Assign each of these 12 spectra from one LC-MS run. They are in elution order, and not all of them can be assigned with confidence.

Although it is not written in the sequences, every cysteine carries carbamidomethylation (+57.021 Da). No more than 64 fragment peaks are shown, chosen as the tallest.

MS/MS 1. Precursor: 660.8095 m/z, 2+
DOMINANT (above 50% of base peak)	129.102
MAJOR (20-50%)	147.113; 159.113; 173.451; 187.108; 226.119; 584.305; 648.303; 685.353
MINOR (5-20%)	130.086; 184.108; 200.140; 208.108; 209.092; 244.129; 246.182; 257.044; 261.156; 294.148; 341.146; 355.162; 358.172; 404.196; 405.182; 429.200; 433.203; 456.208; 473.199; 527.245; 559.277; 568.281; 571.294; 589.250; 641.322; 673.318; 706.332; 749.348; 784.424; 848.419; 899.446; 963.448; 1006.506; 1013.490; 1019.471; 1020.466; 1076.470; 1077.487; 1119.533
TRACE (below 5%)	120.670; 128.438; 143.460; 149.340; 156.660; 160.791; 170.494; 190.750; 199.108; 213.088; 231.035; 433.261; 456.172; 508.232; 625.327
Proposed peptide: DKNDVTPEQM(ox)K (99%)
Modifications: oxidation on M10
Mass error: +1.3 ppm
Cleavages seen: 7 of 10
Organism: Fusobacterium nucleatum
Stretches of unproven order: D1-K2, P7-Q9
Ion assignments: 147.113 = y1, 294.148 = y2, 648.303 = y5, 749.348 = y6, 848.419 = y7, 963.448 = y8, 1077.487 = y9, 244.129 = b2, 358.172 = b3, 473.199 = b4, 673.318 = b6, 129.102 = y1-H2O, 130.086 = y1-NH3, 404.196 = y3-H2O, 405.182 = y3-NH3, 584.305 = y5-CH4SO, 685.353 = y6-CH4SO, 784.424 = y7-CH4SO, 899.446 = y8-CH4SO, 1013.490 = y9-CH4SO, 226.119 = b2-H2O, 341.146 = b3-NH3, 456.172 = b4-NH3, 355.162 = int. PEQ, 456.208 = int. TPEQ

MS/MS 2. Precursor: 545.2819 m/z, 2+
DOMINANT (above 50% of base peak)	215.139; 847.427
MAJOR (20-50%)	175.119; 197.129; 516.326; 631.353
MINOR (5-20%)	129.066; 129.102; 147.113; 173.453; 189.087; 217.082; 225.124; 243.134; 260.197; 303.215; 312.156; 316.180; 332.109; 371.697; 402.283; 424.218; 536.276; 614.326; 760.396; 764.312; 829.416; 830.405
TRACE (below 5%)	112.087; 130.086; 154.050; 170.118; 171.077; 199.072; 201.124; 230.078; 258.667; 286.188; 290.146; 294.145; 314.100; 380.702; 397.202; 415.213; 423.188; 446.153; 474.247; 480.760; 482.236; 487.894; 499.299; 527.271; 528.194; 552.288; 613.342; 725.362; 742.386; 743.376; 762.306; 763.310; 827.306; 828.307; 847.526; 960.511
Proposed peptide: EISEDNVKR (99%)
Modifications: none
Mass error: +2.8 ppm
Cleavages seen: 8 of 8
Organism: Fusobacterium nucleatum
Stretches of unproven order: none
Ion assignments: 175.119 = y1, 303.215 = y2, 402.283 = y3, 516.326 = y4, 258.667 = y4^2+, 631.353 = y5, 316.180 = y5^2+, 760.396 = y6, 380.702 = y6^2+, 847.427 = y7, 424.218 = y7^2+, 960.511 = y8, 480.760 = y8^2+, 243.134 = b2, 286.188 = y2-NH3, 499.299 = y4-NH3, 613.342 = y5-H2O, 614.326 = y5-NH3, 742.386 = y6-H2O, 743.376 = y6-NH3, 371.697 = y6-H2O^2+, 829.416 = y7-H2O, 830.405 = y7-NH3, 415.213 = y7-H2O^2+, 225.124 = b2-H2O, 312.156 = b3-H2O, 215.139 = a2, 536.276 = prec-H2O^2+, 189.087 = int. SE-CO, 199.072 = int. SE-H2O, 201.124 = int. IS, 217.082 = int. SE, 230.078 = int. DN, 314.100 = int. SED-H2O, 332.109 = int. SED, 446.153 = int. SEDN, 112.087 = imm R-NH3

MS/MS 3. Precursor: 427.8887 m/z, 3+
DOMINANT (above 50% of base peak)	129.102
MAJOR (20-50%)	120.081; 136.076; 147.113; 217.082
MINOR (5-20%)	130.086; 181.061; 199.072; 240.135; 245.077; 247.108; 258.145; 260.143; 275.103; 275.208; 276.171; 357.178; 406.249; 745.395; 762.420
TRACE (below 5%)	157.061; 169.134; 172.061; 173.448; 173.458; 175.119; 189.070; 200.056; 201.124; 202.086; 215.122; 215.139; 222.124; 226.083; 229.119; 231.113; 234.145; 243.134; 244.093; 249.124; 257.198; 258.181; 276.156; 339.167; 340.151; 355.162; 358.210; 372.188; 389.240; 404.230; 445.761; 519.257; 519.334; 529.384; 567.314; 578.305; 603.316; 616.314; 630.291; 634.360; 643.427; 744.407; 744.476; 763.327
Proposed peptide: DEFKQDLMKK (99%)
Modifications: none
Mass error: +0.6 ppm
Cleavages seen: 8 of 9
Organism: Fusobacterium nucleatum
Stretches of unproven order: D1-E2
Ion assignments: 147.113 = y1, 275.208 = y2, 406.249 = y3, 519.334 = y4, 634.360 = y5, 762.420 = y6, 445.761 = y7^2+, 245.077 = b2, 763.327 = b6, 129.102 = y1-H2O, 130.086 = y1-NH3, 257.198 = y2-H2O, 258.181 = y2-NH3, 744.407 = y6-H2O, 745.395 = y6-NH3, 630.291 = b5-H2O, 217.082 = a2, 357.178 = int. QDL, 372.188 = int. KQD, 404.230 = int. FKQ, 519.257 = int. FKQD, 120.081 = imm F

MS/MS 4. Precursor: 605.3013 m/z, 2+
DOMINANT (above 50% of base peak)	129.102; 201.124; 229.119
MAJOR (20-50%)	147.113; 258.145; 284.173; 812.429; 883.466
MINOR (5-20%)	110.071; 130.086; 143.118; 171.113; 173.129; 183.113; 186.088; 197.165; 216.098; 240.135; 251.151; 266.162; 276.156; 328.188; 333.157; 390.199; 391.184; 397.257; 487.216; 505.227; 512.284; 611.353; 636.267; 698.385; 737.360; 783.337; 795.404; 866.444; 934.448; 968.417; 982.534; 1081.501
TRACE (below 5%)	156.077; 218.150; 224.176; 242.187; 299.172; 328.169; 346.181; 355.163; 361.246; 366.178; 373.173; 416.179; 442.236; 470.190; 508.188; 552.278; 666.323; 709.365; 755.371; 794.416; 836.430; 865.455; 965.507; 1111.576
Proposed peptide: KLGQFMNDEK (99%)
Modifications: none
Mass error: +1.7 ppm
Cleavages seen: 8 of 9
Organism: Fusobacterium nucleatum
Stretches of unproven order: G3-Q4
Ion assignments: 147.113 = y1, 276.156 = y2, 391.184 = y3, 505.227 = y4, 636.267 = y5, 783.337 = y6, 968.417 = y8, 1081.501 = y9, 242.187 = b2, 934.448 = b8, 129.102 = y1-H2O, 130.086 = y1-NH3, 258.145 = y2-H2O, 373.173 = y3-H2O, 487.216 = y4-H2O, 224.176 = b2-H2O
Likely also present: VEVANSVDLHK (2+), giving 229.119 = b2, 284.173 = y2, 328.188 = b3, 397.257 = y3, 512.284 = y4, 611.353 = y5, 698.385 = y6, 812.429 = y7, 883.466 = y8, 982.534 = y9, 1111.576 = y10

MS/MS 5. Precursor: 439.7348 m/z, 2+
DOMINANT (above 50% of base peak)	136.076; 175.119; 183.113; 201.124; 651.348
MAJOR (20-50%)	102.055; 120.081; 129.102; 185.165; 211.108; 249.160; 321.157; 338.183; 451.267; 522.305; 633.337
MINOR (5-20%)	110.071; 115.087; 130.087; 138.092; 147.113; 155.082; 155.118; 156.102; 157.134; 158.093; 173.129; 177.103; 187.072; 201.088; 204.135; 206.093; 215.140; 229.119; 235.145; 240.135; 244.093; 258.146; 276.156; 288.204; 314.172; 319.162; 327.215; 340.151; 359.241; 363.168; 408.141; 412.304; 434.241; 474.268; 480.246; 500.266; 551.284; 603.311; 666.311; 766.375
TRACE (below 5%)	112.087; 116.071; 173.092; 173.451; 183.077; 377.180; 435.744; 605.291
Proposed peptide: LVDAGFEK (90%)
Modifications: none
Mass error: +0.6 ppm
Cleavages seen: 5 of 7
Organism: Fusobacterium nucleatum
Stretches of unproven order: L1-V2, G5-F6
Ion assignments: 147.113 = y1, 276.156 = y2, 480.246 = y4, 551.284 = y5, 666.311 = y6, 603.311 = b6, 129.102 = y1-H2O, 130.087 = y1-NH3, 258.146 = y2-H2O, 185.165 = a2, 102.055 = imm E, 120.081 = imm F

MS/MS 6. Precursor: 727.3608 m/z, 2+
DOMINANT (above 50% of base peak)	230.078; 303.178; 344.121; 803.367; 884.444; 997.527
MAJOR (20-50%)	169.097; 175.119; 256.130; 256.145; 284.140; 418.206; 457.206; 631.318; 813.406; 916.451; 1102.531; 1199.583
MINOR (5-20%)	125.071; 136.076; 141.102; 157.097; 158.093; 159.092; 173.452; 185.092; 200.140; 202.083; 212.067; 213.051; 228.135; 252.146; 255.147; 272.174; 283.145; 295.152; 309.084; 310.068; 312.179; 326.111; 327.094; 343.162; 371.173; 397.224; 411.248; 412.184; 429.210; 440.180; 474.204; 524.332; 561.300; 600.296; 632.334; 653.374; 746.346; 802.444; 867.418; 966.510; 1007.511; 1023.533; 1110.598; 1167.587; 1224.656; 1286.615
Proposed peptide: NDNLLACEIVHR (90%)
Modifications: only the fixed ones
Mass error: -5.0 ppm
Cleavages seen: 10 of 11
Organism: Fusobacterium nucleatum
Stretches of unproven order: N1-D2
Ion assignments: 175.119 = y1, 312.179 = y2, 411.248 = y3, 524.332 = y4, 653.374 = y5, 813.406 = y6, 884.444 = y7, 997.527 = y8, 1224.656 = y10, 230.078 = b2, 344.121 = b3, 457.206 = b4, 158.093 = y1-NH3, 295.152 = y2-NH3, 867.418 = y7-NH3, 212.067 = b2-H2O, 213.051 = b2-NH3, 326.111 = b3-H2O, 327.094 = b3-NH3, 440.180 = b4-NH3, 202.083 = a2, 429.210 = a4, 200.140 = int. NL-CO, 228.135 = int. NL, 343.162 = int. DNL, 474.204 = int. LACE

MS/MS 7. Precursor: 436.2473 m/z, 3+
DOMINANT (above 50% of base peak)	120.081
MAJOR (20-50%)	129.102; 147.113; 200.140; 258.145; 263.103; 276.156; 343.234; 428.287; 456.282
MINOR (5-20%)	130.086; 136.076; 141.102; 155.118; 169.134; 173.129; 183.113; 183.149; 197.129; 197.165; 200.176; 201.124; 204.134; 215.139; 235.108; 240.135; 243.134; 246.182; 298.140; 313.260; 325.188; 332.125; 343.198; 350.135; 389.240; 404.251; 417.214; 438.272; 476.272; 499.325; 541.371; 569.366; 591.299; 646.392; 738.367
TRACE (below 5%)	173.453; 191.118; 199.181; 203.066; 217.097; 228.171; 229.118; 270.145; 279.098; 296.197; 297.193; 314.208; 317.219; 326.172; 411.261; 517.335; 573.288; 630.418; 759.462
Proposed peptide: KVDIIFDSIEK (99%)
Modifications: none
Mass error: +1.6 ppm
Cleavages seen: 9 of 10
Organism: Fusobacterium nucleatum
Stretches of unproven order: K1-V2
Ion assignments: 147.113 = y1, 276.156 = y2, 389.240 = y3, 476.272 = y4, 591.299 = y5, 738.367 = y6, 228.171 = b2, 343.198 = b3, 456.282 = b4, 569.366 = b5, 129.102 = y1-H2O, 130.086 = y1-NH3, 258.145 = y2-H2O, 573.288 = y5-H2O, 325.188 = b3-H2O, 326.172 = b3-NH3, 438.272 = b4-H2O, 200.176 = a2, 428.287 = a4, 541.371 = a5, 173.129 = int. SI-CO, 183.113 = int. SI-H2O, 201.124 = int. SI, 203.066 = int. DS, 215.139 = int. IE-CO, 229.118 = int. DI, 235.108 = int. FD-CO, 243.134 = int. IE, 263.103 = int. FD, 332.125 = int. FDS-H2O, 350.135 = int. FDS, 120.081 = imm F

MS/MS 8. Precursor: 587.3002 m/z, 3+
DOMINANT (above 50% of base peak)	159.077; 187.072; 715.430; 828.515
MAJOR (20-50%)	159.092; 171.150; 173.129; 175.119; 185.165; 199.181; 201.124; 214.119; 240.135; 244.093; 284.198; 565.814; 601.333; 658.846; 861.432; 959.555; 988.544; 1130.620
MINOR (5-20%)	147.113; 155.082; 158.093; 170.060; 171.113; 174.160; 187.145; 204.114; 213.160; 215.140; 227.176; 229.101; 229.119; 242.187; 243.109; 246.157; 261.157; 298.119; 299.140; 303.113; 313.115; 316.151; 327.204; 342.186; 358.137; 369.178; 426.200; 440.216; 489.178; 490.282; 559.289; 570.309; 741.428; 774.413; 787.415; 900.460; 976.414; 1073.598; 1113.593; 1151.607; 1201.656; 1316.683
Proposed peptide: GEGSLDAGNMLKPMLAR (99%)
Modifications: none
Mass error: +1.8 ppm
Cleavages seen: 12 of 16
Organism: Fusobacterium nucleatum
Stretches of unproven order: G1-E2, S4-L5, K12-P13, M14-L15
Ion assignments: 175.119 = y1, 246.157 = y2, 490.282 = y4, 715.430 = y6, 828.515 = y7, 959.555 = y8, 1073.598 = y9, 1130.620 = y10, 565.814 = y10^2+, 1201.656 = y11, 601.333 = y11^2+, 1316.683 = y12, 658.846 = y12^2+, 787.415 = y15^2+, 187.072 = b2, 244.093 = b3, 158.093 = y1-NH3, 570.309 = y5-NH3, 1113.593 = y10-NH3, 313.115 = b4-H2O, 426.200 = b5-H2O, 159.077 = a2, 173.129 = int. SL-CO, 201.124 = int. SL, 229.101 = int. PM, 229.119 = int. LD, 242.187 = int. LK, 243.109 = int. AGN, 303.113 = int. GNM, 316.151 = int. SLD, 342.186 = int. PML, 358.137 = int. DAGN

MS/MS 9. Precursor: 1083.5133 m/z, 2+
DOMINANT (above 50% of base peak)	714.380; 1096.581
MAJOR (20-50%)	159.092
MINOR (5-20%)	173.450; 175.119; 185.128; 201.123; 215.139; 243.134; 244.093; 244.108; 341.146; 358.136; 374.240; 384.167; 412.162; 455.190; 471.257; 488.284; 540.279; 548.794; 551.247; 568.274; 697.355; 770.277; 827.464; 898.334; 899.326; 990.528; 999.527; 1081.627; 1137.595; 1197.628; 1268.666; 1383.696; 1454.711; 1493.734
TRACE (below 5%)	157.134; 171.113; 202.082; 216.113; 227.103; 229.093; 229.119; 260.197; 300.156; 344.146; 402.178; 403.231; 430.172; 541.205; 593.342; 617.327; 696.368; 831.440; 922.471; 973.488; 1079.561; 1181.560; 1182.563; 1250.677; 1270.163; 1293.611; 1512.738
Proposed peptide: EGGWENNELFYIPENNLK (99%)
Modifications: none
Mass error: +2.5 ppm
Cleavages seen: 11 of 17
Organism: Fusobacterium nucleatum
Stretches of unproven order: E1-G3, E5-E8, L17-K18
Ion assignments: 260.197 = y2, 374.240 = y3, 488.284 = y4, 617.327 = y5, 714.380 = y6, 827.464 = y7, 990.528 = y8, 1137.595 = y9, 1250.677 = y10, 244.093 = b3, 430.172 = b4, 471.257 = y4-NH3, 696.368 = y6-H2O, 697.355 = y6-NH3, 412.162 = b4-H2O, 541.205 = b5-H2O, 770.277 = b7-NH3, 898.334 = b8-H2O, 899.326 = b8-NH3, 402.178 = a4, 215.139 = int. EL-CO, 216.113 = int. GW-CO, 227.103 = int. PE, 229.093 = int. NN, 243.134 = int. EL, 244.108 = int. GW, 341.146 = int. PEN, 358.136 = int. ENN, 455.190 = int. PENN, 568.274 = int. PENNL, 159.092 = imm W

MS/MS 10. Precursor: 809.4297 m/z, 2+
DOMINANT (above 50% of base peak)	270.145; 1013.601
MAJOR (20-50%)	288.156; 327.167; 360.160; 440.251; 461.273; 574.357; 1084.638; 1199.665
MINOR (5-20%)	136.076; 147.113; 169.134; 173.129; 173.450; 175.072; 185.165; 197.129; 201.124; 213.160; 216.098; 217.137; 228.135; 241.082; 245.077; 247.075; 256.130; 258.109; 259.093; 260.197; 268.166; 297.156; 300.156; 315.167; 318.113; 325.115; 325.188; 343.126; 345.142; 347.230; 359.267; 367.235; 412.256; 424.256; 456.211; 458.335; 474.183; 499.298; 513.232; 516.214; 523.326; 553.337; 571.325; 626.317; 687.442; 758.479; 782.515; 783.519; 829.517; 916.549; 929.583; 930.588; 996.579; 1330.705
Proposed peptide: SSLMDAPSAAILNSLK (99%)
Modifications: none
Mass error: +0.3 ppm
Cleavages seen: 14 of 15
Organism: Fusobacterium nucleatum
Stretches of unproven order: none
Ion assignments: 147.113 = y1, 260.197 = y2, 347.230 = y3, 461.273 = y4, 574.357 = y5, 687.442 = y6, 758.479 = y7, 829.517 = y8, 916.549 = y9, 1013.601 = y10, 1084.638 = y11, 1199.665 = y12, 1330.705 = y13, 175.072 = b2, 288.156 = b3, 996.579 = y10-NH3, 270.145 = b3-H2O, 516.214 = b5-H2O, 173.129 = int. SL-CO, 201.124 = int. SL, 228.135 = int. LN, 247.075 = int. MD, 256.130 = int. APS, 318.113 = int. MDA, 327.167 = int. APSA, 360.160 = int. LMD, 412.256 = int. AILN, 440.251 = int. PSAAI, 553.337 = int. PSAAIL
Likely also present: VSQEEIFGPVAVVIK (2+), giving 315.167 = b3, 359.267 = y3, 458.335 = y4, 782.515 = y8, 929.583 = y9

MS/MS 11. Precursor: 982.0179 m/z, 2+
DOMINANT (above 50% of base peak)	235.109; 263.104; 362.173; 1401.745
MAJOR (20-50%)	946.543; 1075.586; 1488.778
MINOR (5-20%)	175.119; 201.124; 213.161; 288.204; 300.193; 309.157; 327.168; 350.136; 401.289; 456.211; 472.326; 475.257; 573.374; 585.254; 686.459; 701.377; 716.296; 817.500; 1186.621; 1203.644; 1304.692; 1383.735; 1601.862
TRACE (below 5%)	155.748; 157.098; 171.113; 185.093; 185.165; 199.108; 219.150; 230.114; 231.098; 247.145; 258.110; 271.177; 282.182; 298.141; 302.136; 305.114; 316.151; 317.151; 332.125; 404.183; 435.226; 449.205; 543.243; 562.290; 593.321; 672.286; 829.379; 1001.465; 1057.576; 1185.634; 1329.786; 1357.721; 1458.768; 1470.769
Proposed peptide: DFVLSPTQEEMITAIIR (99%)
Modifications: none
Mass error: +4.1 ppm
Cleavages seen: 15 of 16
Organism: Fusobacterium nucleatum
Stretches of unproven order: D1-F2
Ion assignments: 175.119 = y1, 288.204 = y2, 401.289 = y3, 472.326 = y4, 573.374 = y5, 686.459 = y6, 817.500 = y7, 946.543 = y8, 1075.586 = y9, 1203.644 = y10, 1304.692 = y11, 1401.745 = y12, 701.377 = y12^2+, 1488.778 = y13, 1601.862 = y14, 263.104 = b2, 362.173 = b3, 475.257 = b4, 562.290 = b5, 271.177 = y2-NH3, 1057.576 = y9-H2O, 1185.634 = y10-H2O, 1186.621 = y10-NH3, 593.321 = y10-H2O^2+, 1383.735 = y12-H2O, 1470.769 = y13-H2O, 235.109 = a2, 157.098 = int. SP-CO, 171.113 = int. PT-CO, 185.093 = int. SP, 185.165 = int. VL-CO, 199.108 = int. PT, 201.124 = int. LS, 213.161 = int. VL, 219.150 = int. FV-CO, 230.114 = int. TQ, 247.145 = int. FV, 258.110 = int. QE, 282.182 = int. VLS-H2O, 300.193 = int. VLS, 309.157 = int. PTQ-H2O, 327.168 = int. PTQ, 456.211 = int. PTQE, 585.254 = int. PTQEE, 716.296 = int. PTQEEM

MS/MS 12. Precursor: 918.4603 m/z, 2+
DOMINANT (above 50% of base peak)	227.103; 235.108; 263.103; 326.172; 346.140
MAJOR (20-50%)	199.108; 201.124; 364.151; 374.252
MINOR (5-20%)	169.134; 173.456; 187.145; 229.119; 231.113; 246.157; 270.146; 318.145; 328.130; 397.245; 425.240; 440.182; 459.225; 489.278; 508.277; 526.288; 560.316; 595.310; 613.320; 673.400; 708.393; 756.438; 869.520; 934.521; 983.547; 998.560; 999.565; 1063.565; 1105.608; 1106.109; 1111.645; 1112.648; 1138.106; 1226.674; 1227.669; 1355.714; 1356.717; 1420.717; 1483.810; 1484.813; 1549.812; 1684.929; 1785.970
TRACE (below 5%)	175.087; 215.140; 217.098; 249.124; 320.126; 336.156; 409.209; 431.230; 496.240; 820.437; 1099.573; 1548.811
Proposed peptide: DLFTEGDIFYEFLVK (60%)
Ion assignments: 229.119 = b2, 459.225 = b4-H2O, 201.124 = a2
Likely also present: DFTIPEVVTSIKEDIELM(ox)LADARK (3+), giving 263.103 = b2, 364.151 = b3, 374.252 = y3, 489.278 = y4, 560.316 = y5, 673.400 = y6, 820.437 = y7

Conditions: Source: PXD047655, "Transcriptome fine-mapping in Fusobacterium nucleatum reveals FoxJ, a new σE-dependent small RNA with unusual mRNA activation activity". Origin (species): Fusobacterium nucleatum subsp. nucleatum ATCC 23726. The study maps transcript 5' and 3' ends in Fusobacterium nucleatum and characterises FoxJ, a sigma E-dependent small RNA. Proteomics compared cells overexpressing FoxJ from a plasmid with empty-plasmid controls, by analysis of an excised SDS gel band and by label-free total proteome analysis. Sample conditions: strain: ATCC 23726; material: cells; genome: NZ_CP028109.1. The digesting enzyme was trypsin. Measured on Orbitrap Fusion (HCD).